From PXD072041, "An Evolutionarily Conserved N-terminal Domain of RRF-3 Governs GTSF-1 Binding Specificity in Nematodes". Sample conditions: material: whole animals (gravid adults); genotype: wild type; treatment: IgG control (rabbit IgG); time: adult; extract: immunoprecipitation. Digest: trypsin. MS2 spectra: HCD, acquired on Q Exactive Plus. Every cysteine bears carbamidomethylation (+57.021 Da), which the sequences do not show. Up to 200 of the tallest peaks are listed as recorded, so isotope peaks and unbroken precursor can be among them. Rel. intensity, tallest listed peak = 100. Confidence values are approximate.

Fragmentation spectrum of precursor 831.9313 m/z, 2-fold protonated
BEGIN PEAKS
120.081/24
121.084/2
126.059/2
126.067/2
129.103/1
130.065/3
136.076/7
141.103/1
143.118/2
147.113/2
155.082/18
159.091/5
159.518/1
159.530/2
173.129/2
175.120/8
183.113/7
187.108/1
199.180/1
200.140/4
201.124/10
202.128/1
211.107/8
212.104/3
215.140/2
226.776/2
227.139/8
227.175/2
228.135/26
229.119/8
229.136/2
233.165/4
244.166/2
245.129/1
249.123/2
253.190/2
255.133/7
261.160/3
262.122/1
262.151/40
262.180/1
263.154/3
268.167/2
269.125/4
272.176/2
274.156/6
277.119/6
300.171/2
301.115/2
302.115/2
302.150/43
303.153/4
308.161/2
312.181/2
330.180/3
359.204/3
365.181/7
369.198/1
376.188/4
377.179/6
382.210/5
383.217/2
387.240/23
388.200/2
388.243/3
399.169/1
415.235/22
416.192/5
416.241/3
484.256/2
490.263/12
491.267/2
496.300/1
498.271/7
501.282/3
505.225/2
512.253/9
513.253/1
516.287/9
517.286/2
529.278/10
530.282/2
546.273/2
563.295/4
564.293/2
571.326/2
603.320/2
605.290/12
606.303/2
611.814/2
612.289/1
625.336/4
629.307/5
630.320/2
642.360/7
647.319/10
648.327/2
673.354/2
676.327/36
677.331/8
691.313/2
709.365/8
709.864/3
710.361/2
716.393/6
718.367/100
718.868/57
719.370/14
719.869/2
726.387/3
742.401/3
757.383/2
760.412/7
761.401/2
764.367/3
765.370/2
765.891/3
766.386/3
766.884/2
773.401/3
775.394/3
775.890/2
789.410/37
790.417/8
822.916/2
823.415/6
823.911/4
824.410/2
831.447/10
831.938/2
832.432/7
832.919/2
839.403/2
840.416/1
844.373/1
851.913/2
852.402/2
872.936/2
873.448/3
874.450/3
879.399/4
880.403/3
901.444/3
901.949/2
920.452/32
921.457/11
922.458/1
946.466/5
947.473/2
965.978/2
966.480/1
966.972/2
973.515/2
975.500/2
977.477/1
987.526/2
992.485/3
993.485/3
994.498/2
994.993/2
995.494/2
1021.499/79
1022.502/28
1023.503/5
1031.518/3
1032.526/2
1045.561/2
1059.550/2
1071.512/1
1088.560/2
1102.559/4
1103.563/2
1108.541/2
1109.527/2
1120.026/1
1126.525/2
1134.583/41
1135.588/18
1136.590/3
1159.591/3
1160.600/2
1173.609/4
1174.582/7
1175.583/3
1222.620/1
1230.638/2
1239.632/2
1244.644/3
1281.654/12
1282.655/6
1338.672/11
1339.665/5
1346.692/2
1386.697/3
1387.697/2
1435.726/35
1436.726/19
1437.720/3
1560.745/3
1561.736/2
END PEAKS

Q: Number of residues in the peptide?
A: 15 residues long.

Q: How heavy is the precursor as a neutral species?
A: By the relation M = (m/z − 1.00728) × 2, M is 1661.848 Da.

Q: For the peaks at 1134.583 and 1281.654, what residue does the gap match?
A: The residue matching the gap of 147.071 is phenylalanine (F), residue mass 147.068.

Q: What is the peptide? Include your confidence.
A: INPGFITMIADIDSR 99%

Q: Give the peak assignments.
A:
y1 +R	175.120
y2 +S	262.151
y3 +D	377.179
y4 +I	490.263
y5 +D	605.290
y6 +A	676.327
y7 +I	789.410
y8 +M	920.452
y9 +T	1021.499
y10 +I	1134.583
y11 +F	1281.654
y12 +G	1338.672
y13 +P	1435.726
y13++	718.367
y14++ +N	775.394
b2 +IN	228.135
b4 +PG	382.210
b5 +F	529.278
b6 +I	642.360
b8 +TM	874.450
b9 +I	987.526
b11 +AD	1173.609
y13-H2O++	709.365
b2-NH3	211.107
b3-NH3	308.161
b4-NH3	365.181
b5-NH3	512.253
b6-NH3	625.336
b7-NH3	726.387
a2	200.140
a5	501.282
p-NH3++	823.415
internal PG	155.082
internal DI-CO	201.124
internal NP	212.104
internal IT	215.140
internal DI	229.119
internal FI-CO	233.165
internal FI	261.160
internal NPG	269.125
internal PGF	302.150
internal PGFI	415.235
internal NPGF	416.192
internal PGFITM	647.319
immonium F	120.081
immonium F isotope	121.084
internal DI-CO isotope	202.128
b2 isotope	229.136
y2 isotope	263.154
internal PGF isotope	303.153
b4 isotope	383.217
internal PGFI isotope	416.241
y4 isotope	491.267
b5-NH3 isotope	513.253
b5 isotope	530.282
internal PGFITM isotope	648.327
y6 isotope	677.331
y13-H2O++ isotope	709.864
y13-H2O++ 2nd isotope	710.361
y13++ isotope	718.868
y13++ 2nd isotope	719.370
y13++ 3rd isotope	719.869
y14++ isotope	775.890
y7 isotope	790.417
p-NH3++ isotope	823.911
p-NH3++ 2nd isotope	824.410
y8 isotope	921.457
y8 2nd isotope	922.458
y9 isotope	1022.502
y9 2nd isotope	1023.503
y10 isotope	1135.588
y10 2nd isotope	1136.590
y11 isotope	1282.655
y12 isotope	1339.665
y13 isotope	1436.726
y13 2nd isotope	1437.720

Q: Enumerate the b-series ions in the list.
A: b2, b4, b5, b6, b8, b9 and b11.

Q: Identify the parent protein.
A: Acetyl-CoA carboxylase (WBGene00095227, A0A2A6CU41, Pristionchus pacificus), residues 1978 to 1992.

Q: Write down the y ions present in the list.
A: y1, y2, y3, y4, y5, y6, y7, y8, y9, y10, y11, y12, y13 and y14.

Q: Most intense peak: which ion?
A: Peak at m/z 718.367, assigned y13++: the last 13 residues (PGFITMIADIDSR), charge 2+.